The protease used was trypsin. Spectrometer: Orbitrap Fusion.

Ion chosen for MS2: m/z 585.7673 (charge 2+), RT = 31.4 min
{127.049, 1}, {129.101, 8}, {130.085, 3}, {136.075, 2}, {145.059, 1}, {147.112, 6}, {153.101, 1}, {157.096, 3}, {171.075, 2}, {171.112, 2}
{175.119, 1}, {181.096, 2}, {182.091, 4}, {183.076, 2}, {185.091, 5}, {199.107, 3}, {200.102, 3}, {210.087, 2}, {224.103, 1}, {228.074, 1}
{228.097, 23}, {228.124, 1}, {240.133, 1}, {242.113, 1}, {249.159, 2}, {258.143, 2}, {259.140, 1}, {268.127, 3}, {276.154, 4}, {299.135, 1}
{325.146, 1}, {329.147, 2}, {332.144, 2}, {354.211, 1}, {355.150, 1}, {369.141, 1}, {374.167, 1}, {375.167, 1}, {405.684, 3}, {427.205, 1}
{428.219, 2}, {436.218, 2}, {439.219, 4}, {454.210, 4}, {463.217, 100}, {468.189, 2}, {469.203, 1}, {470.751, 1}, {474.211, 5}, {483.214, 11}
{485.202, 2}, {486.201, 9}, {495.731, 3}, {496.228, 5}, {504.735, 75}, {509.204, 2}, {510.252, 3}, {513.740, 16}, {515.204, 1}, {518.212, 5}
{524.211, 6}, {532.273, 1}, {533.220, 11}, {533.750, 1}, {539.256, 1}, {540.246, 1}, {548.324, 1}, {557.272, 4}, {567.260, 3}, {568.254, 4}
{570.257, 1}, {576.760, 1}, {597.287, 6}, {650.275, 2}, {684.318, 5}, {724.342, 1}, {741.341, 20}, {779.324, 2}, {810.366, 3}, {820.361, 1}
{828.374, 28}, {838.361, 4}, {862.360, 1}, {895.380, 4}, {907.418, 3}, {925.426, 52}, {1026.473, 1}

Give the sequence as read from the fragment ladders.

For the precursor at m/z 585.7673 in charge state 2+, the neutral mass is 1169.520 Da.

For the y series, read from the C-terminus and start from water plus a proton (19.018):
y1 147.112: +128.094 = K
y2 276.154: +129.042 = E
y3 439.219: +163.065 = Y
y4 510.252: +71.033 = A
y5 597.287: +87.035 = S
y6 684.318: +87.031 = S
y7 741.341: +57.023 = G
y8 828.374: +87.033 = S
y9 925.426: +97.052 = P
y10 1026.473: +101.047 = T
From the final y ion to the whole peptide (MH+): 144.05 = tentatively G + S, order unknown

b-ion ladder, read starting at the N-terminus, from a single proton (1.007):
b2 145.059: +144.052 = tentatively G + S, order unknown
b(n) 895.380: +750.321 = unidentified residues
Remainder from the last b ion to MH+ minus water: 257.14 = tentatively E + K, or R + T, order unknown

That gives <144.052>TPSGSSAYEK; these steps do not settle the rest.

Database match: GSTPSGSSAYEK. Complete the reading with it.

GS weighs 144.053, for the gap of 144.052.
Calculated mass 1169.520 Da; observed 1169.520 Da.

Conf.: high
Assigned peaks:
b2-H2O 127.049
y1-H2O 129.101
y1-NH3 130.085
imm(Y) 136.075
b2 145.059
y1 147.112
int. PS-CO 157.096
int. TP-CO 171.112
int. TP-H2O 181.096
int. PS 185.091
int. TP 199.107
int. PSG-H2O 224.103
b3-H2O 228.097
int. PSG 242.113
y2-H2O 258.143
y2 276.154
b4-H2O 325.146
int. PSGS 329.147
y8-H2O^2 405.684
y3 439.219
y9-H2O^2 454.210
y9^2 463.217
b6-H2O 469.203
y10-H2O^2 504.735
y4 510.252
y10^2 513.740
precursor-H2O^2 576.760
y5 597.287
y6 684.318
y7 741.341
y8-H2O 810.366
y8 828.374
b10 895.380
y9-H2O 907.418
y9 925.426
y10 1026.473